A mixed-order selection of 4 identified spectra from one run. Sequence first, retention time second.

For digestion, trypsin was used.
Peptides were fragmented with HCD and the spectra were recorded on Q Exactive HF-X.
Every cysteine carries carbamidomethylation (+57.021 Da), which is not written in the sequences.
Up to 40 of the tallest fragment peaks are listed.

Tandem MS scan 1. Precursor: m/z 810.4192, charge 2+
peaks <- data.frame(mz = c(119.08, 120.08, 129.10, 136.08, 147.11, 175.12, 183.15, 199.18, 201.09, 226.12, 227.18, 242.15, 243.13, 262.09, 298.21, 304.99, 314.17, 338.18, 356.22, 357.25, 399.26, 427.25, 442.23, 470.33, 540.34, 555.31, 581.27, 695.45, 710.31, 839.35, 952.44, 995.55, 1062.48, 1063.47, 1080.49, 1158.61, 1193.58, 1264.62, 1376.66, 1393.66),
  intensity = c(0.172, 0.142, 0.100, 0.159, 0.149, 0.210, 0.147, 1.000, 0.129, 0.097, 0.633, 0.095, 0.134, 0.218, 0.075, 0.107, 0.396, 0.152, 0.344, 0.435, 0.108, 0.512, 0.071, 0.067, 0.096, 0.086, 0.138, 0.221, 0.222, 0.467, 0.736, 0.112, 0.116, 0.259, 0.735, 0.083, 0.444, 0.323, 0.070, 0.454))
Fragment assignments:
Imm-Y	136.08
y1	175.12
a2	199.18
int. EA	201.09
b2	227.18
int. LQ	242.15
int. IE	243.13
int. IEA	314.17
y2	338.18
b3	356.22
a4	399.26
b4	427.25
int. EALQ	442.23
b5	540.34
y4	581.27
y5	710.31
y6	839.35
y7	952.44
y8-H2O	1062.48
y8-NH3	1063.47
y8	1080.49
y9	1193.58
y10	1264.62
y11	1393.66
Candidate sequences:
  LIEALQLEENEYR: near certain
RT: 68.0 min

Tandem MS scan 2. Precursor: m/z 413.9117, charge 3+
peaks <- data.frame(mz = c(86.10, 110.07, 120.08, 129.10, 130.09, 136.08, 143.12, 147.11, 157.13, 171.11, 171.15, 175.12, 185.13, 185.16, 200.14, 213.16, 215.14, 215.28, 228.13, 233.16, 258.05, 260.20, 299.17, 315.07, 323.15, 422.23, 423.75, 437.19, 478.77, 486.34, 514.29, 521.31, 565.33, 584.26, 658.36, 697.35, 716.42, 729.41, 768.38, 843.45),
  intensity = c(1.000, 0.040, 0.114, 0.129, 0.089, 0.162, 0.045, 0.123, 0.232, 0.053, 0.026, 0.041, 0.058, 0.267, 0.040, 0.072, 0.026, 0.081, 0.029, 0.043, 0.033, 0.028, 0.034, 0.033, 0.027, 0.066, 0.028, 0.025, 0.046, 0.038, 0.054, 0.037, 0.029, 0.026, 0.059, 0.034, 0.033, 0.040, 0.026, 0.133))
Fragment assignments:
Imm-L/I	86.10
Imm-H	110.07
Imm-F	120.08
y1-H2O	129.10
y1-NH3	130.09
int. VA-CO	143.12
y1	147.11
int. AI-CO	157.13
int. VA	171.11
int. AI	185.13
a2	185.16
int. IN-CO	200.14
b2	213.16
int. IN	228.13
y2	260.20
int. AIN	299.17
int. NAH	323.15
y7 2+	422.23
int. NAHN	437.19
y8 2+	478.77
y9 2+	514.29
y4	521.31
b6-NH3	565.33
y5	658.36
y6	729.41
y7	843.45
Candidate sequences:
  IVAINAHNFLK: near certain
RT: 60.2 min

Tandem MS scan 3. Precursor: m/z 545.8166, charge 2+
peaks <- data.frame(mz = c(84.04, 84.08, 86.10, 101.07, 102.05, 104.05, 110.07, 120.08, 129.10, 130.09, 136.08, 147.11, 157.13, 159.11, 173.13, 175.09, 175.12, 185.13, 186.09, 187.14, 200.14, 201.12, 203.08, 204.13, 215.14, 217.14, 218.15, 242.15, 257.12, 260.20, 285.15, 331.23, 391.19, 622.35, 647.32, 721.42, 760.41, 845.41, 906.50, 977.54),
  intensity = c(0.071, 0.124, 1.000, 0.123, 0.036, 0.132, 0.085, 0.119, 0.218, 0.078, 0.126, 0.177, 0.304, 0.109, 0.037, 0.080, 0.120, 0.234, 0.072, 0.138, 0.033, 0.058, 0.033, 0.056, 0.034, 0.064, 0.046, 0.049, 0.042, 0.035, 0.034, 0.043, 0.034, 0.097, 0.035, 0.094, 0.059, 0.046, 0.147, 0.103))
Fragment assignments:
Imm-Q-NH3	84.04
Imm-K-NH3	84.08
Imm-L/I	86.10
Imm-Q	101.07
y1-H2O	129.10
y1-NH3	130.09
Imm-Y	136.08
y1	147.11
a2	157.13
b2	185.13
int. GQ	186.09
y2-H2O	200.14
y2-NH3	201.12
y2	218.15
b3	242.15
int. AGQ	257.12
int. GQV	285.15
y3	331.23
int. QVY	391.19
y5	622.35
y6	721.42
y8	906.50
y9	977.54
Candidate sequences:
  IAGQVYQLAK: near certain
RT: 47.0 min

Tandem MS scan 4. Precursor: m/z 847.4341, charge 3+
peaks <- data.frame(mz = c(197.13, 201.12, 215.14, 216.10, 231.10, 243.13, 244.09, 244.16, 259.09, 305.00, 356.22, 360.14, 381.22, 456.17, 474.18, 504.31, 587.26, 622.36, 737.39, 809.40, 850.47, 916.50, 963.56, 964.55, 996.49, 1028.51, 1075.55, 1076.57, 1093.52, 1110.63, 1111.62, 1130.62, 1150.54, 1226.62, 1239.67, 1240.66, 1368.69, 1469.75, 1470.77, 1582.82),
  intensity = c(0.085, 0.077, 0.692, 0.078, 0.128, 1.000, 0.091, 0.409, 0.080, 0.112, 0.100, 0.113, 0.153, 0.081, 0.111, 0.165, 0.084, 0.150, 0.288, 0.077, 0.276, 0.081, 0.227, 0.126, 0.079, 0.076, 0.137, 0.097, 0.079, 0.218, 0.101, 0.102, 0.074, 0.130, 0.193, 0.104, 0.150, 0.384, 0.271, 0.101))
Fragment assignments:
a2	215.14
int. NT	216.10
int. TE	231.10
b2	243.13
int. EN	244.09
y2	244.16
int. EE	259.09
b3	356.22
int. TEE	360.14
y3	381.22
int. ENTE	474.18
y5	622.36
y6	737.39
y7	850.47
y8	963.56
y17 2+	1028.51
y9	1110.63
y10	1239.67
y11	1368.69
y12	1469.75
y13	1582.82
Candidate sequences:
  IEIENTEEITEEFLLDQLHPK: near certain
RT: 91.8 min